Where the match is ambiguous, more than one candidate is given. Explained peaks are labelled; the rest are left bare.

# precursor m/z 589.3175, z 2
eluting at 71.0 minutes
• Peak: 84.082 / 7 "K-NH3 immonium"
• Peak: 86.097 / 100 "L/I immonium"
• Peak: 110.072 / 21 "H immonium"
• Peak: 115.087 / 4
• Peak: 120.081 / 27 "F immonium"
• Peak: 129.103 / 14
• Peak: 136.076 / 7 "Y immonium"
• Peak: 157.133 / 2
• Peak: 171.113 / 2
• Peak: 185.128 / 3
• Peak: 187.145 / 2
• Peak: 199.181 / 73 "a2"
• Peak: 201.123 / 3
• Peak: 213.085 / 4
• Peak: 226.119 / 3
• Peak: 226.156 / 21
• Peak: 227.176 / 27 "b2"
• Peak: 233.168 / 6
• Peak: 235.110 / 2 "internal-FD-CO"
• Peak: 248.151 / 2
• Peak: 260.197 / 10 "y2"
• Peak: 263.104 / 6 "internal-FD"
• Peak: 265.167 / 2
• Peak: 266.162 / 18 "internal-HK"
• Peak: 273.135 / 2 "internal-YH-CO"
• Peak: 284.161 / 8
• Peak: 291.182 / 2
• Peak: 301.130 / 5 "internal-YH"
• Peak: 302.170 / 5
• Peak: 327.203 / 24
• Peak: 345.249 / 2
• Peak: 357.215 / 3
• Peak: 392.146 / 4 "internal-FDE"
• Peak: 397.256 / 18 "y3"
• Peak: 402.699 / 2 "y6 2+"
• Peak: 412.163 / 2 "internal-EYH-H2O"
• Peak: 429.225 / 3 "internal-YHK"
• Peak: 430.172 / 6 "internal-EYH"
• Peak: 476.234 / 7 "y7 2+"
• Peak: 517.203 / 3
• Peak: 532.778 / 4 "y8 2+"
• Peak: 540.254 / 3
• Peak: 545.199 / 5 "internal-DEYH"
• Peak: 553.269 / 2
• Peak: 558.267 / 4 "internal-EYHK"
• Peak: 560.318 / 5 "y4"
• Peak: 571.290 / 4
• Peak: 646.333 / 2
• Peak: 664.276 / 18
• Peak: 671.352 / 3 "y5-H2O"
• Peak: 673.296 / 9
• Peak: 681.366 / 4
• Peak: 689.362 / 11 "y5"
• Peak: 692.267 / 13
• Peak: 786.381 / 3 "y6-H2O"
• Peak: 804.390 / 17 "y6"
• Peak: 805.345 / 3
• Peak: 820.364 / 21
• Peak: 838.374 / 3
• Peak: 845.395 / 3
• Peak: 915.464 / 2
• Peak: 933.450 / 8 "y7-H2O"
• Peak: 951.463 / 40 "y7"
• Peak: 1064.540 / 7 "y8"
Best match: LLFDEYHKL (prob. 99%)
PTMs: none | Precursor error: +2.2 ppm | Matched intensity: 69% | Bonds covered: 7 of 8 | From protein: Maternal embryonic leucine zipper kinase (MELK, Q14680)

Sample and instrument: The origin of the sample is Homo sapiens. Experimental condition: extract: MHC class I immunoprecipitated peptides. There was no protease digestion in this experiment. Measurements were performed with orbitrap as the instrument.